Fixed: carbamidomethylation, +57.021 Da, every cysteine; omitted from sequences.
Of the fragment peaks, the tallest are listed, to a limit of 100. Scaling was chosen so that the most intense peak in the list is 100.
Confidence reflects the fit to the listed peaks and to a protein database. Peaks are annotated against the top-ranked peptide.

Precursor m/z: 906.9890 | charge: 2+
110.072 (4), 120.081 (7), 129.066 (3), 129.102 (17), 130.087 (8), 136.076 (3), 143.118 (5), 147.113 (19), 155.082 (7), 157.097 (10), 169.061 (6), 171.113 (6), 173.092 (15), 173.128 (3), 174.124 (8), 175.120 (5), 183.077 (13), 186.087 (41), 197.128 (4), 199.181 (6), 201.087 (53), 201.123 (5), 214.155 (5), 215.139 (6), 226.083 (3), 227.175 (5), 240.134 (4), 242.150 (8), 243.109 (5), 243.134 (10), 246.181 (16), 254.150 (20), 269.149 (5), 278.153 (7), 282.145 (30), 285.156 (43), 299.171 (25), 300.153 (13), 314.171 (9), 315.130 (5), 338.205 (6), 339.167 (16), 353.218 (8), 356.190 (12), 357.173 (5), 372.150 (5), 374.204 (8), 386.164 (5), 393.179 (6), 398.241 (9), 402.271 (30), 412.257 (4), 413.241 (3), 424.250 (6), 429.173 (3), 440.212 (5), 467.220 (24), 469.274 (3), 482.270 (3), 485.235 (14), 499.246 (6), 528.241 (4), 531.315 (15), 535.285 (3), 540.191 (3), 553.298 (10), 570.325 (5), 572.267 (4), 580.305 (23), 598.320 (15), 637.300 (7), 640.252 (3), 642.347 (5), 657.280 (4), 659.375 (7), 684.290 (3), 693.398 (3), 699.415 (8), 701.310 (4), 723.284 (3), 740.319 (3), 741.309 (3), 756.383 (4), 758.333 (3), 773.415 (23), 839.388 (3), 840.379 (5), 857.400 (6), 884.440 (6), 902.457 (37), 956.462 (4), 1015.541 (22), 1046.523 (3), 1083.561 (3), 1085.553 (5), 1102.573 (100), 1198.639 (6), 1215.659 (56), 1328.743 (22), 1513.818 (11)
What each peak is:
147.11 y1 +K
246.18 y2 +V
402.27 y4 +GV
531.32 y5 +E
659.38 y6 +Q
773.42 y7 +N
902.46 y8 +E
1015.54 y9 +I
1102.57 y10 +S
1215.66 y11 +I
1328.74 y12 +L
1513.82 y14 +GQ
201.09 b2 +EA
300.15 b3 +V
357.17 b4 +G
485.24 b5 +Q
598.32 b6 +L
129.10 y1-18
130.09 y1-17
642.35 y6-17
756.38 y7-17
884.44 y8-18
1085.55 y10-17
1198.64 y11-17
183.08 b2-18
282.15 b3-18
339.17 b4-18
467.22 b5-18
580.31 b6-18
693.40 b7-18
173.09 a2
570.33 a6
143.12 internal AV-28
157.10 internal VG
171.11 internal AV
173.13 internal IS-28
186.09 internal GQ
199.18 internal LI-28
201.12 internal IS
214.16 internal QL-28
215.14 internal IE-28
227.18 internal LI
242.15 internal QL
243.11 internal NQ
243.13 internal IE
285.16 internal VGQ
299.17 internal GQL
315.13 internal QEG
356.19 internal AVGQ
372.15 internal ENQ
398.24 internal VGQL
412.26 internal GQLI
429.17 internal NQEG
Possible identities:
* EAVGQLISIENQEGVVK | 99%
Modified residues: none
Monoisotopic mass: 1811.9629 Da
Precursor error: +0.3 ppm
Intensity explained: 78%
Backbone bonds with an ion: 14 of 16
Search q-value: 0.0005
Precursor neutral mass: 1811.963 Da

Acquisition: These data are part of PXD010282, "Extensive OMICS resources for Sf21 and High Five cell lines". Organisms in this study: Spodoptera frugiperda and Trichoplusia ni. Protease for the digest: trypsin. Charge deconvolution was applied to those fragments whose charge was readable.